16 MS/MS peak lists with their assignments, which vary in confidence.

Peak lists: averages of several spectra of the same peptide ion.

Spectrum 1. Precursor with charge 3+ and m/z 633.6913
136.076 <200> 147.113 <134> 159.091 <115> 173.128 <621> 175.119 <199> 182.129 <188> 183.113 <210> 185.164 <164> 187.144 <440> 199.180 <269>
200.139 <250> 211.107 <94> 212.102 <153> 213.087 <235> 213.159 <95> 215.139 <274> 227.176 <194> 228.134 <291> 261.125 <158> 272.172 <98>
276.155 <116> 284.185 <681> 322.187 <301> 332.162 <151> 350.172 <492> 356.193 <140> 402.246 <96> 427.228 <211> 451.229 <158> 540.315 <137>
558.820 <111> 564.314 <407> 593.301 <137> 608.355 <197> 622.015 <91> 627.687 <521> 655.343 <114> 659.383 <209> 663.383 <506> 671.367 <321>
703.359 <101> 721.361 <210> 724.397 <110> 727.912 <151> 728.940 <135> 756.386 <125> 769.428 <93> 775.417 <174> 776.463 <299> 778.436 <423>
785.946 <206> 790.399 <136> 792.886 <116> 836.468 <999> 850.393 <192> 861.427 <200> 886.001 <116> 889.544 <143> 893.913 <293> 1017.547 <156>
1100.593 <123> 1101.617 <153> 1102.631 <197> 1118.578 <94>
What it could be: {"QVTNQIVRGMLGSLLGGR": "99%"}
Modifications: none | Calculated monoisotopic mass: 1898.0520 Da | Intensity explained: 24% | Bond coverage: 8 of 17
Ions assigned:
  175.119 y1+
  200.139 a2+
  211.107 b2-NH3+
  228.134 b2+
  356.193 int NQI
  402.246 y4+
  558.820 y11++
  608.355 y12++
  627.687 parent-H2O+++
  659.383 y7+
  785.946 y15++
  836.468 y16++
  886.001 y17++

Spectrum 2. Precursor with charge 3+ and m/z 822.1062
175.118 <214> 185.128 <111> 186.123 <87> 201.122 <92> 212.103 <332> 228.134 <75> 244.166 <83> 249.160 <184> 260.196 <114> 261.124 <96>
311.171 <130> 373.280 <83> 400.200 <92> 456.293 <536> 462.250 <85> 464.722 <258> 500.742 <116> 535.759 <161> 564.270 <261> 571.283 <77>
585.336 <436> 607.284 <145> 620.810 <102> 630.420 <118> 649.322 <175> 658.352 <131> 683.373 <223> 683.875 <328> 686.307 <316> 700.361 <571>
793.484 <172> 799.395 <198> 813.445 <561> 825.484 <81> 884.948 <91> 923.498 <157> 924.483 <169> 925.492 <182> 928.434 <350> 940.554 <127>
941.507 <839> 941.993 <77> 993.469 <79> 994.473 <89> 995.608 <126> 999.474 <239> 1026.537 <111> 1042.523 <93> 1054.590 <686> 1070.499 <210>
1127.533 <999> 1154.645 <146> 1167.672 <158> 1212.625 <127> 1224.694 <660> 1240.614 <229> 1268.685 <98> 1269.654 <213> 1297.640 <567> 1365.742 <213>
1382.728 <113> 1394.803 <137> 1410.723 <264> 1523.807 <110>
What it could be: {"RDEVADLEAAGIGIIQIDEPALR": "99%"}
Modifications: none | Calculated monoisotopic mass: 2463.2969 Da | Intensity explained: 72% | Bond coverage: 16 of 22
Ions assigned:
  175.118 y1+
  185.128 int AL
  228.134 int GIG
  400.200 b7++
  456.293 y4+
  462.250 y8-H2O++
  464.722 b8++
  535.759 b10++
  564.270 b11++
  571.283 b5+
  585.336 y5+
  620.810 b12++
  649.322 b13++
  686.307 b6+
  700.361 y6+
  799.395 b7+
  813.445 y7+
  923.498 y8-H2O+
  924.483 y8-NH3+
  925.492 y8-NH3+ M+1
  928.434 b8+
  941.507 y8+
  999.474 b9+
  1054.590 y9+
  1127.533 b11+
  1167.672 y10+
  1212.625 a12+
  1224.694 y11+
  1240.614 b12+
  1269.654 a13+
  1297.640 b13+
  1382.728 a14+
  1394.803 y13+
  1410.723 b14+
  1523.807 b15+

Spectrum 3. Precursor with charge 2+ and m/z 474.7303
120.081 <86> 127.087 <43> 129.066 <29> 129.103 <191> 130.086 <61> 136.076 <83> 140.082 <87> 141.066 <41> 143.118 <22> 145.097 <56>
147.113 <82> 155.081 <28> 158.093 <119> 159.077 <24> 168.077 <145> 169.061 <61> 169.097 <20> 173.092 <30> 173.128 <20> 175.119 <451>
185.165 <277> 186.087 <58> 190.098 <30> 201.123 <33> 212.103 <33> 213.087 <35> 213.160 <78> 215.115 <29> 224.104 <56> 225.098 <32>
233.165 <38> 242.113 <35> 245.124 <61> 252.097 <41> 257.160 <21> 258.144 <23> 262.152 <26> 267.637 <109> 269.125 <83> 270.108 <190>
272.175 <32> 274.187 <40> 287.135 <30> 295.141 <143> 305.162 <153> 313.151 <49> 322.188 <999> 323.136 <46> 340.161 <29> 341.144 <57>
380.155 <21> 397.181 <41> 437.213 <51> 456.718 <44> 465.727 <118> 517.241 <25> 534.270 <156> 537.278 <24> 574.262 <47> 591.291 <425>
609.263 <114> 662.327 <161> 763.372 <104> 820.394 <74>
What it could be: {"QGTAGPDFR": "99%"}
Modifications: none | Calculated monoisotopic mass: 947.4461 Da | Intensity explained: 70% | Bond coverage: 8 of 8
Ions assigned:
  120.081 imm(F)
  127.087 int GP-CO
  129.066 int AG
  141.066 int GT-H2O
  145.097 int TA-CO
  155.081 int GP
  158.093 a2+
  159.077 int GT
  168.077 b2-H2O+
  169.061 b2-NH3+
  173.092 int TA
  175.119 y1+
  186.087 b2+
  213.087 int PD
  267.637 y4++
  269.125 b3-H2O+
  270.108 b3-NH3+
  287.135 b3+
  305.162 y2-NH3+
  322.188 y2+
  340.161 b4-H2O+
  341.144 b4-NH3+
  397.181 b5-H2O+
  437.213 y3+
  465.727 parent-H2O++
  517.241 y4-NH3+
  534.270 y4+
  574.262 y5-NH3+
  591.291 y5+
  609.263 b7-H2O+
  662.327 y6+
  763.372 y7+
  820.394 y8+

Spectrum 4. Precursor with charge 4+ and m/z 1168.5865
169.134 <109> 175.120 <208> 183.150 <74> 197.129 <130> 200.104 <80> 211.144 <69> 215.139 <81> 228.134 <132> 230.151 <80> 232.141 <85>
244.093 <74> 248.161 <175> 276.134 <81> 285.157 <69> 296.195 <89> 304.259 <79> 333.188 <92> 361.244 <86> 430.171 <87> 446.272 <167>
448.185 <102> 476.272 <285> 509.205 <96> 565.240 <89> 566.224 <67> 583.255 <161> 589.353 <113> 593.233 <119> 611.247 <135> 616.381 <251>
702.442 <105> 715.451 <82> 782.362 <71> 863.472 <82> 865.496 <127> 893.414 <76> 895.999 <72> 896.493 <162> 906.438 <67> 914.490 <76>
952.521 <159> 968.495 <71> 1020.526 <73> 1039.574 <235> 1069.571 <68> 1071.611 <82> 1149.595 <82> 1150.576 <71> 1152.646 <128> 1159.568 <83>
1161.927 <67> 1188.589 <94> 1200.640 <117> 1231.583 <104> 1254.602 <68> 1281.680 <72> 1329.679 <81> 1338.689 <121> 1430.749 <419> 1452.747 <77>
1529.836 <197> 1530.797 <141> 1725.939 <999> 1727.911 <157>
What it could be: {"Q[Gln->pyro-Glu]LIAEAYSLLKGGLN[Deamidated]LSN[Deamidated]EELAQTFTEWNNGELSSYLIDITK": "25%", "Q[Gln->pyro-Glu]LIAEAYSLLKGGLN[Deamidated]LSNEELAQTFTEWNN[Deamidated]GELSSYLIDITK": "15%", "Q[Gln->pyro-Glu]LIAEAYSLLKGGLN[Deamidated]LSNEELAQTFTEWN[Deamidated]NGELSSYLIDITK": "15%", "Q[Gln->pyro-Glu]LIAEAYSLLKGGLNLSN[Deamidated]EELAQTFTEWNN[Deamidated]GELSSYLIDITK": "15%"}
Ions assigned, assuming the first:
  197.129 a2+
  228.134 int GGL
  230.151 y2-H2O+
  248.161 y2+
  361.244 y3+
  430.171 int EWN
  476.272 y4+
  589.353 y5+
  702.442 y6+
  865.496 y7+
  952.521 y8+
  1039.574 y9+
  1152.646 y10+
  1281.680 y11+
  1338.689 y12+
  1452.747 y13+

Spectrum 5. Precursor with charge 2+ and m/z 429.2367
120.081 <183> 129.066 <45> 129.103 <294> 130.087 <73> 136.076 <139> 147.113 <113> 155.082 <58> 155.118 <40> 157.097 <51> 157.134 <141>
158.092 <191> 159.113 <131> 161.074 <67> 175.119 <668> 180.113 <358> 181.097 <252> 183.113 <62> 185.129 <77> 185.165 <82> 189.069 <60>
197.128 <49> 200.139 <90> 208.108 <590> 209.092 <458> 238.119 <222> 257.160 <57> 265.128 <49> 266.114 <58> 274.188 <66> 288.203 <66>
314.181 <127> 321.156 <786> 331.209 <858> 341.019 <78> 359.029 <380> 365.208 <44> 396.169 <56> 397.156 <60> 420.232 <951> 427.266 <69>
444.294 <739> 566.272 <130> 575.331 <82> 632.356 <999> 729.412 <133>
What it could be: {"QPGMIGVR": "99%"}
Modifications: none | Calculated monoisotopic mass: 856.4589 Da | Intensity explained: 67% | Bond coverage: 7 of 7
Ions assigned:
  129.103 int GV-CO
  155.082 int PG
  157.097 int GV
  158.092 y1-NH3+
  161.074 int GM-CO
  175.119 y1+
  189.069 int GM
  208.108 b2-H2O+
  209.092 b2-NH3+
  257.160 y2-NH3+
  265.128 b3-H2O+
  266.114 b3-NH3+
  274.188 y2+
  314.181 y3-NH3+
  331.209 y3+
  365.208 y7++
  396.169 b4-H2O+
  397.156 b4-NH3+
  420.232 parent-H2O++
  427.266 y4-NH3+
  444.294 y4+
  566.272 b6-H2O+
  575.331 y5+
  632.356 y6+
  729.412 y7+

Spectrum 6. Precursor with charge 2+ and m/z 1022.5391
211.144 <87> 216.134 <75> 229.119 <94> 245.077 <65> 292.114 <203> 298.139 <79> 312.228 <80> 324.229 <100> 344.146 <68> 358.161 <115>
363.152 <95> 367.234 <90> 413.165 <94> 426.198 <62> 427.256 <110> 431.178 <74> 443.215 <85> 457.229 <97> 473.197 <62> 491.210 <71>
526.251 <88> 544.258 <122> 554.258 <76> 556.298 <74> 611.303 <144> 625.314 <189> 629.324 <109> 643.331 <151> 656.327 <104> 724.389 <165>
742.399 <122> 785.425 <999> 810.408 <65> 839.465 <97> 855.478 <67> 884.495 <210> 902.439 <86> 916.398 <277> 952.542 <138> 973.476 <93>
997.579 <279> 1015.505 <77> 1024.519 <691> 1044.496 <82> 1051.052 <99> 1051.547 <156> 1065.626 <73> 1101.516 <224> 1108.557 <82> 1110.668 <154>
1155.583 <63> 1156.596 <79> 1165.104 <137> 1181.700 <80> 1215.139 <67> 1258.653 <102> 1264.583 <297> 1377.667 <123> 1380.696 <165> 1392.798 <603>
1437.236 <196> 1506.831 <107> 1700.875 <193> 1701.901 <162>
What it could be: {"QSKPLLIYGKPEAQQASGE": "99%"}
Modifications: none | Calculated monoisotopic mass: 2043.0637 Da | Intensity explained: 21% | Bond coverage: 9 of 18
Ions assigned:
  292.114 y3+
  363.152 y4+
  473.197 y5-H2O+
  491.210 y5+
  916.398 y9+
  1044.496 y10+
  1101.516 y11+
  1110.668 b10-H2O+
  1264.583 y12+
  1377.667 y13+
  1700.875 y16+
  1701.901 y16+ M+1

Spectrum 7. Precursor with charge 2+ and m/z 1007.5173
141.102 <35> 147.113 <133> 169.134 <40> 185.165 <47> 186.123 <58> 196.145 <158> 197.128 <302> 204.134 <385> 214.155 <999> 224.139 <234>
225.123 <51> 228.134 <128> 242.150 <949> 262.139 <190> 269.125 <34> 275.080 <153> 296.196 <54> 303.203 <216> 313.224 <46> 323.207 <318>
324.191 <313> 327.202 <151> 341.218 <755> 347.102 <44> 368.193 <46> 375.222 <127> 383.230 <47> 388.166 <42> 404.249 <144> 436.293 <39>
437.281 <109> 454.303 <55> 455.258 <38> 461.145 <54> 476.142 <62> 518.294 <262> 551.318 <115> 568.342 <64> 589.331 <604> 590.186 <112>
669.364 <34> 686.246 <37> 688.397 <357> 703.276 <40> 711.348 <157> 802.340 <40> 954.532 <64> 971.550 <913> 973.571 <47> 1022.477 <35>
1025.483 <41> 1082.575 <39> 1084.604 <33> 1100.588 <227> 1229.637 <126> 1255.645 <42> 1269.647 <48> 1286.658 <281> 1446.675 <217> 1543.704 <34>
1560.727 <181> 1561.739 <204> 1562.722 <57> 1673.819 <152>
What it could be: {"QIVLNC[Carbamidomethyl]GEEPSVVANTVKG": "99%"}
Modifications: carbamidomethylation on C6 | Calculated monoisotopic mass: 2013.0201 Da | Intensity explained: 85% | Bond coverage: 14 of 18
Ions assigned:
  186.123 y2-H2O+
  204.134 y2+
  214.155 a2+
  224.139 b2-H2O+
  225.123 b2-NH3+
  228.134 int LN
  242.150 b2+
  275.080 int NC[Carbamidomethyl]
  303.203 y3+
  313.224 a3+
  323.207 b3-H2O+
  324.191 b3-NH3+
  327.202 int VLN
  341.218 b3+
  347.102 int C[Carbamidomethyl]GE
  383.230 int PSVV
  388.166 int LNC[Carbamidomethyl]
  404.249 y4+
  436.293 b4-H2O+
  437.281 b4-NH3+
  454.303 b4+
  461.145 int NC[Carbamidomethyl]GE
  476.142 int C[Carbamidomethyl]GEE
  518.294 y5+
  551.318 b5-NH3+
  568.342 b5+
  589.331 y6+
  688.397 y7+
  711.348 b6-NH3+
  954.532 y10-NH3+
  971.550 y10+
  1025.483 b9-H2O+
  1082.575 y11-H2O+
  1100.588 y11+
  1229.637 y12+
  1286.658 y13+
  1446.675 y14+
  1543.704 y15-NH3+
  1560.727 y15+
  1561.739 y15+ M+1
  1562.722 y15+ M+2
  1673.819 y16+

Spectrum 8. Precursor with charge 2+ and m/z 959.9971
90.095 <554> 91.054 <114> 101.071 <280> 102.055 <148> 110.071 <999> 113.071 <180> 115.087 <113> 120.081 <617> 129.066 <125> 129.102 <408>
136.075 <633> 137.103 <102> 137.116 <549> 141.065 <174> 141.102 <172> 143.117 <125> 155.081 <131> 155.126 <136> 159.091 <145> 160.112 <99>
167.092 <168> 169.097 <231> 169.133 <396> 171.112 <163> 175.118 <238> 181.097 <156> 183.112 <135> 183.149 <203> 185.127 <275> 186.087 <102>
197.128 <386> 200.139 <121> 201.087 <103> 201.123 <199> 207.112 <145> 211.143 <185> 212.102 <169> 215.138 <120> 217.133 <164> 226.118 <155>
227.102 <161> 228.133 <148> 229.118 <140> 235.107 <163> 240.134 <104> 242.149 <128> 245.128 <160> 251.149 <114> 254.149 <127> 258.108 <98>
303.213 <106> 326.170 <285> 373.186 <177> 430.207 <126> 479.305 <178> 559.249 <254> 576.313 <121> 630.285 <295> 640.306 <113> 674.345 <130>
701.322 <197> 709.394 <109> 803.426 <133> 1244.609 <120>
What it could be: {"PVELHVLLNDDAETPTR": "90%"}
Modifications: none | Calculated monoisotopic mass: 1917.9796 Da | Intensity explained: 21% | Bond coverage: 6 of 16
Ions assigned:
  102.055 imm(E)
  110.071 imm(H)
  169.133 a2+
  175.118 y1+
  197.128 b2+
  326.170 b3+
  576.313 b5+
  674.345 y6+
  1244.609 y11+

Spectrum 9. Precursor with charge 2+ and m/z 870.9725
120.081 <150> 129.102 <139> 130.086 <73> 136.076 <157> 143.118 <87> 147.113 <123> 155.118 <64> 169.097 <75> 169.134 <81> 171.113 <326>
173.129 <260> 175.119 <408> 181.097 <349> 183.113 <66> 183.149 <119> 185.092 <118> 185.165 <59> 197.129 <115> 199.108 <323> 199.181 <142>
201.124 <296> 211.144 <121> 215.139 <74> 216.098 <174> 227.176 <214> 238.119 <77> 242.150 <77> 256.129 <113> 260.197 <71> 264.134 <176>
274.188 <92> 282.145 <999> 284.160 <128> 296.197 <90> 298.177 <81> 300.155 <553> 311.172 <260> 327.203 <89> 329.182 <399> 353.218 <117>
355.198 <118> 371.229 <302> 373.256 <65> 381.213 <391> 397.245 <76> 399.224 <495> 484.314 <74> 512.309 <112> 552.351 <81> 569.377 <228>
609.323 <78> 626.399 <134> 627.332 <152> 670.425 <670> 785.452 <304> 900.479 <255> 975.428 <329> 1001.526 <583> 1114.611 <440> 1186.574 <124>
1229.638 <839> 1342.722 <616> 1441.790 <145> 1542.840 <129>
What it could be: {"PTTVIDLTDDTPVVVR": "99%"}
Modifications: none | Calculated monoisotopic mass: 1739.9305 Da | Intensity explained: 72% | Bond coverage: 13 of 15
Ions assigned:
  169.134 int PV-CO
  171.113 a2+
  173.129 int TV-CO
  175.119 y1+
  181.097 b2-H2O+
  183.113 int TV-H2O
  197.129 int PV
  199.108 b2+
  201.124 int TV
  215.139 int LT
  274.188 y2+
  282.145 b3-H2O+
  296.197 int PVV
  298.177 int TPV
  300.155 b3+
  371.229 a4+
  373.256 y3+
  381.213 b4-H2O+
  397.245 int TPVV
  399.224 b4+
  484.314 a5+
  512.309 b5+
  552.351 y5-NH3+
  569.377 y5+
  609.323 b6-H2O+
  627.332 b6+
  670.425 y6+
  785.452 y7+
  900.479 y8+
  1001.526 y9+
  1114.611 y10+
  1229.638 y11+
  1342.722 y12+
  1441.790 y13+
  1542.840 y14+

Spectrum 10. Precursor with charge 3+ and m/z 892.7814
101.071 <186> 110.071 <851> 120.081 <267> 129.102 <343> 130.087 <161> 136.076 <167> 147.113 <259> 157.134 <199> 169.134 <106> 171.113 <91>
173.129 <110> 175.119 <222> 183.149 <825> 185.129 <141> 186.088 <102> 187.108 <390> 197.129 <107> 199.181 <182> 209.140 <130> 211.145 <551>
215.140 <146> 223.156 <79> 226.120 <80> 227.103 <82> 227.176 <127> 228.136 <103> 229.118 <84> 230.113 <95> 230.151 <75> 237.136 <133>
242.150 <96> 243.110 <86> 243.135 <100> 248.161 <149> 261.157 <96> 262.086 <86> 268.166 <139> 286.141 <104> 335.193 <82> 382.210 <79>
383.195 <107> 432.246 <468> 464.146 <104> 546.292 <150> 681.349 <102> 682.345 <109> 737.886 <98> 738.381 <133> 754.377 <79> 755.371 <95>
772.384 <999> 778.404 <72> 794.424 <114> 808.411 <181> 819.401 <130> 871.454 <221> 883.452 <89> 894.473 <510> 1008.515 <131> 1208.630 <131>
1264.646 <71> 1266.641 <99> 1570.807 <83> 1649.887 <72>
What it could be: {"QHLSDLLNM[Oxidation]SDVVSLHVPENPSTK": "90%"}
Modifications: oxidation on M9 | Calculated monoisotopic mass: 2675.3225 Da | Intensity explained: 38% | Bond coverage: 9 of 23
Ions assigned:
  101.071 a1+
  110.071 imm(H)
  129.102 y1-H2O+
  130.087 y1-NH3+
  147.113 y1+
  230.151 y2-H2O+
  248.161 y2+
  286.141 int PST
  335.193 y3+
  432.246 y4+
  464.146 int NM[Oxidation]SD
  546.292 y5+
  754.377 y7-H2O+
  772.384 y7+
  871.454 y8+
  1008.515 y9+
  1208.630 y11+

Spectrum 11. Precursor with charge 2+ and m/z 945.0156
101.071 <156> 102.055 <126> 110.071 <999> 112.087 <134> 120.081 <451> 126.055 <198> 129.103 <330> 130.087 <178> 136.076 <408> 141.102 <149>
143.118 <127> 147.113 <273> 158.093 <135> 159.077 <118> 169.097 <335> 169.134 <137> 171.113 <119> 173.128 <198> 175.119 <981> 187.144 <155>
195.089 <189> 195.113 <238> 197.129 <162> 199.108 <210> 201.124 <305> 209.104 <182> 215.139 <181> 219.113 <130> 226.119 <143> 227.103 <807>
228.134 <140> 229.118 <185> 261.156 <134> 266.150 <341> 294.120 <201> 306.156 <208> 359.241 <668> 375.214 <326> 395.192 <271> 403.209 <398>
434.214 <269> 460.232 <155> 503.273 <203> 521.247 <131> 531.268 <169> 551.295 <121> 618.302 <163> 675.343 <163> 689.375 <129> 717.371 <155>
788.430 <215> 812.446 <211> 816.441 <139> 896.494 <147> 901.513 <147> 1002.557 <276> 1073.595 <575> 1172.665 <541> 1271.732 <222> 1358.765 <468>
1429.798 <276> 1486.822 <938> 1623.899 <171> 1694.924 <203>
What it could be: {"PPAHGASVVATILSNDALR": "99%"}
Modifications: none | Calculated monoisotopic mass: 1888.0167 Da | Intensity explained: 73% | Bond coverage: 15 of 18
Ions assigned:
  110.071 imm(H)
  112.087 imm(R-NH3)
  141.102 int PA-CO
  143.118 int VA-CO
  158.093 y1-NH3+
  159.077 int AS
  169.097 int PA
  171.113 int VA
  173.128 int LS-CO
  175.119 y1+
  187.144 int TI-CO
  195.089 int HG
  195.113 b2+
  197.129 int TI-H2O
  201.124 int LS
  209.104 int AH
  215.139 int TI
  266.150 b3+
  306.156 int PAH
  359.241 y3+
  375.214 a4+
  403.209 b4+
  434.214 int PAHGA
  460.232 b5+
  503.273 a6+
  521.247 int PAHGAS
  531.268 b6+
  618.302 b7+
  675.343 y6+
  689.375 a8+
  717.371 b8+
  788.430 y7+
  812.446 y16++
  816.441 b9+
  896.494 y18++
  901.513 y8+
  1002.557 y9+
  1073.595 y10+
  1172.665 y11+
  1271.732 y12+
  1358.765 y13+
  1429.798 y14+
  1486.822 y15+
  1623.899 y16+
  1694.924 y17+

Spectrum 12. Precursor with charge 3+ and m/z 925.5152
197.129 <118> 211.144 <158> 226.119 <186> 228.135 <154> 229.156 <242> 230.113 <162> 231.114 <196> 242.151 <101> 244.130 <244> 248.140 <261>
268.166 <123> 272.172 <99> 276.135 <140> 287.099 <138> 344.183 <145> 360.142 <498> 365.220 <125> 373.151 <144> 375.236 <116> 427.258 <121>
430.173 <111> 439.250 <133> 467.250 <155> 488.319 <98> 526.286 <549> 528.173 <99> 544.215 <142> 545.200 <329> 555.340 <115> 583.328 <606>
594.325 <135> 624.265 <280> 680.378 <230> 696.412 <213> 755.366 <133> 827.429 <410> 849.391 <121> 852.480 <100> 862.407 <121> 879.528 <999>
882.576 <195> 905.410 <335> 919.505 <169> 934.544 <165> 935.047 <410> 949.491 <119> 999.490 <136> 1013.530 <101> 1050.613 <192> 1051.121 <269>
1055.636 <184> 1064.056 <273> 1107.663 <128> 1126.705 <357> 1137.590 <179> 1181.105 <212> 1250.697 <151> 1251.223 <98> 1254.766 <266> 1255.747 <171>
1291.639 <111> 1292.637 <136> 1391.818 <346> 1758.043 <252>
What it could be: {"QFNGDITLQPGLVHQANGGILIISLR": "90%"}
Modifications: none | Calculated monoisotopic mass: 2773.5239 Da | Intensity explained: 42% | Bond coverage: 8 of 25
Ions assigned:
  228.135 int GGI
  248.140 a2+
  268.166 int PGL
  276.135 b2+
  287.099 int NGD
  373.151 b3-NH3+
  375.236 y3+
  430.173 b4-NH3+
  488.319 y4+
  544.215 b5-H2O+
  545.200 b5-NH3+
  555.340 y11-NH3++
  696.412 y13++
  879.528 y17++
  919.505 parent-H2O+++
  934.544 y18-H2O++
  935.047 y18-NH3++
  999.490 b9-H2O+
  1050.613 y20++
  1051.121 y20++ M+1
  1126.705 y11+
  1254.766 y12+
  1391.818 y13+
  1758.043 y17+

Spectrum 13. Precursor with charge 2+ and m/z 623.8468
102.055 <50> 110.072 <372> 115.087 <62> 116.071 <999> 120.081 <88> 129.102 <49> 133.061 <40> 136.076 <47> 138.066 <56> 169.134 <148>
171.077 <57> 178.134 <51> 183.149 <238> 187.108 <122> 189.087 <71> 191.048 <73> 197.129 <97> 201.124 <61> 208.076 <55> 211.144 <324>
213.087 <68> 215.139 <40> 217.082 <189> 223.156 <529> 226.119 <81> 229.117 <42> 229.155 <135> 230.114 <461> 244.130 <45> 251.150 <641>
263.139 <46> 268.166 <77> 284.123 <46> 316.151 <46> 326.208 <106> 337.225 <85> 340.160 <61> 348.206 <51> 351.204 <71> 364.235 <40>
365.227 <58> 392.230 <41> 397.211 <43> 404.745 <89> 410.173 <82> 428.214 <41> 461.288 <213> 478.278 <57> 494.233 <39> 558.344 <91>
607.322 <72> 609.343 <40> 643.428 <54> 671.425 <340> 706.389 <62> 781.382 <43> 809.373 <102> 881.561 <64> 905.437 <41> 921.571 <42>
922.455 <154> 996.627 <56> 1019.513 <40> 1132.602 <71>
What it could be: {"PVALVVMDAFGK": "90%"}
Modifications: none | Calculated monoisotopic mass: 1245.6791 Da | Intensity explained: 9% | Bond coverage: 3 of 11
Ions assigned:
  120.081 imm(F)
  129.102 y1-H2O+
  169.134 a2+
  187.108 y2-NH3+
  197.129 b2+
  268.166 b3+
  351.204 y3+
  1132.602 y11-NH3+

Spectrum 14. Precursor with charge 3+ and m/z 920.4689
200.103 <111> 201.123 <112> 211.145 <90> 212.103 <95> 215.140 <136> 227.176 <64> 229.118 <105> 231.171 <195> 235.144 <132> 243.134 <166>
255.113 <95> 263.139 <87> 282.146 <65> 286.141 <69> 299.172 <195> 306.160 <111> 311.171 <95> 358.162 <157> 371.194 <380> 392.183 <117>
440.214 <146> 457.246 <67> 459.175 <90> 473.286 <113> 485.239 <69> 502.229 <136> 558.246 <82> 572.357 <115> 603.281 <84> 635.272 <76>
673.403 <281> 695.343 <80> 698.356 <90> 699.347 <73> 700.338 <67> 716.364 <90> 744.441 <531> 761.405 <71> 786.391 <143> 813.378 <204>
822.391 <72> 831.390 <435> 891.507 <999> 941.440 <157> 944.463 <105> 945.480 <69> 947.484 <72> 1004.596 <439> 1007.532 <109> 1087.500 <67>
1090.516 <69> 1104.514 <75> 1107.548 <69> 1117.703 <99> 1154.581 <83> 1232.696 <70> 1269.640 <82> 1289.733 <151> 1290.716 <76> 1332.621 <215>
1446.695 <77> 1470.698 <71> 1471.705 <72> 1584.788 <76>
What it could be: {"Q[Gln->pyro-Glu]AVVDQAKLEEEM[Oxidation]GDLLFATVNLAR": "90%"}
Modifications: cyclisation to pyroglutamate on Q1 and oxidation on M13 | Calculated monoisotopic mass: 2758.3847 Da | Intensity explained: 37% | Bond coverage: 10 of 24
Ions assigned:
  282.146 b3+
  286.141 int GDL
  299.172 int NLA
  473.286 y4+
  572.357 y5+
  673.403 y6+
  695.343 b7+
  744.441 y7+
  891.507 y8+
  1004.596 y9+
  1232.696 y11+
  1289.733 y12+
  1290.716 y12+ M+1
  1470.698 b13+
  1471.705 b13+ M+1

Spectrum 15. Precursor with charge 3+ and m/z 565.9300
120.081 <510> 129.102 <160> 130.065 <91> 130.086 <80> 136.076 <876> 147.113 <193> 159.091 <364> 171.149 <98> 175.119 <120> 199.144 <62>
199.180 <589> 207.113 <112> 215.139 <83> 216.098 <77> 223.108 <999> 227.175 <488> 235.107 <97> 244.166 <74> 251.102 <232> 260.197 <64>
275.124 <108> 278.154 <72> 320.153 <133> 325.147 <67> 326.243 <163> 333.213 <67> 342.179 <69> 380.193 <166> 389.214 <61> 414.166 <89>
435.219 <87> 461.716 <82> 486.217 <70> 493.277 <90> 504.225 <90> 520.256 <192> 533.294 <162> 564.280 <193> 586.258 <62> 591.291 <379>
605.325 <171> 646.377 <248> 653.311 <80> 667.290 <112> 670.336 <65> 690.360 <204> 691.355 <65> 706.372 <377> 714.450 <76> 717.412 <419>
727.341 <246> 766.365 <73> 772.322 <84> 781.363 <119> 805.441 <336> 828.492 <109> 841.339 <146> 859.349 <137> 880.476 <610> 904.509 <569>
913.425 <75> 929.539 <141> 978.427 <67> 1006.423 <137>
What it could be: {"RANEN[Deamidated]GESFVAMVDR": "90%", "RAN[Deamidated]ENGESFVAMVDR": "5%"}
Modifications: deamidation on N5 | Calculated monoisotopic mass: 1694.7682 Da | Intensity explained: 17% | Bond coverage: 8 of 14
Ions assigned, assuming the first:
  120.081 imm(F)
  175.119 y1+
  389.214 y3+
  520.256 y4+
  586.258 b5+
  591.291 y5+
  690.360 y6+
  691.355 y6+ M+1
  772.322 b7+
  841.339 b8-H2O+
  859.349 b8+
  978.427 a9+
  1006.423 b9+

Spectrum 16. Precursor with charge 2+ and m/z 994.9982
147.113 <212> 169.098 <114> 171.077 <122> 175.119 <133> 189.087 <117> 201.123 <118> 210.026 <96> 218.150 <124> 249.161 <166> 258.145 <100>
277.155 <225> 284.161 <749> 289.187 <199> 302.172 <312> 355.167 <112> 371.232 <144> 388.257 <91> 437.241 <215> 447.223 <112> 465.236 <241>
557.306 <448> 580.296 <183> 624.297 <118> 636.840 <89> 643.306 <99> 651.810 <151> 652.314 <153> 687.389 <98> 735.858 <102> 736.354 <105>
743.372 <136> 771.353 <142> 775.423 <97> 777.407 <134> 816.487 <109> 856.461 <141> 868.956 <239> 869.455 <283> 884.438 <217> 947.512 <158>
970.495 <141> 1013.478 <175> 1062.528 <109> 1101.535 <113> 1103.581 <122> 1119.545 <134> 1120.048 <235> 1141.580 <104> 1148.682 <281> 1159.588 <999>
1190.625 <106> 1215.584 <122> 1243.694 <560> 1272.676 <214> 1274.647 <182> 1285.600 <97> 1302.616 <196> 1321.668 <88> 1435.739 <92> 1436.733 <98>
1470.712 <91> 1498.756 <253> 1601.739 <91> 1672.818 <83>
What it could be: {"RATIDGLENMNSPAMVAAK": "98%"}
Modifications: none | Calculated monoisotopic mass: 1987.9819 Da | Intensity explained: 26% | Bond coverage: 11 of 18
Ions assigned:
  147.113 y1+
  201.123 y2-NH3+
  218.150 y2+
  289.187 y3+
  371.232 y4-NH3+
  388.257 y4+
  557.306 b5+
  643.306 b12-NH3++
  651.810 b12++
  652.314 b12++ M+1
  687.389 y7+
  735.858 b14++
  736.354 b14++ M+1
  856.461 b8+
  970.495 b9+
  1101.535 b10+
  1215.584 b11+
  1285.600 b12-NH3+
  1302.616 b12+
  1470.712 b14+
  1601.739 b15+

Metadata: Species of origin: Escherichia coli. Tandem mass spectra were obtained by HCD.